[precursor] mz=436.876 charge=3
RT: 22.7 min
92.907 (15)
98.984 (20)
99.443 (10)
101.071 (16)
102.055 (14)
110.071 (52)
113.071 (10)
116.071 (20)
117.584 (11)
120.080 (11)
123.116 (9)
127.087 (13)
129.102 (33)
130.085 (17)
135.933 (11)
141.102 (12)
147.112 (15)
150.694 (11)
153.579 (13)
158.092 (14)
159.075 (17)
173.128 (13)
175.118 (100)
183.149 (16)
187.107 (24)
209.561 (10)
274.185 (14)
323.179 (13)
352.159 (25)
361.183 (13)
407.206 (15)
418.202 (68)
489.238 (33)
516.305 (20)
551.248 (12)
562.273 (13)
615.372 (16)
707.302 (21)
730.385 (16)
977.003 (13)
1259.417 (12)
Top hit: VDHPEELAGADR (0.99)
Formula: C54H85N17O21
Theoretical neutral mass: 1307.6106 Da
Share of listed intensity explained: 45%
Bond coverage: 6 of 11
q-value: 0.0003
Species: Nitrospira moscoviensis
Neutral mass: 1307.606 Da
Fragment annotation: y1 at 175.12 | y3 at 361.18 | y4 at 418.20 | y5 at 489.24 | b3 at 352.16 | b6 at 707.30 | y1-NH3 at 158.09 | a2 at 187.11 | E immonium at 102.06 | H immonium at 110.07

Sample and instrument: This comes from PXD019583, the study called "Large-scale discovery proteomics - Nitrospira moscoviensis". The origin of the sample is Nitrospira moscoviensis. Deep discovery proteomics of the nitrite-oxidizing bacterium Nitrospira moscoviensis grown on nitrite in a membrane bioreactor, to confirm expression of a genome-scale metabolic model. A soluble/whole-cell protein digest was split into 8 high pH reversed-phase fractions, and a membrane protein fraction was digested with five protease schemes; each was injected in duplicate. The sample: run type: fraction series; strain: M-1; genome: NZ_CP011801.1; material: cells; medium: NOB mineral salts medium with nitrite; setting: membrane bioreactor, steady state; extract: soluble protein fraction, high pH reversed-phase fractionated; fraction: high pH fraction 8. Peptides were produced with trypsin as the protease. Instrument of acquisition: Q Exactive.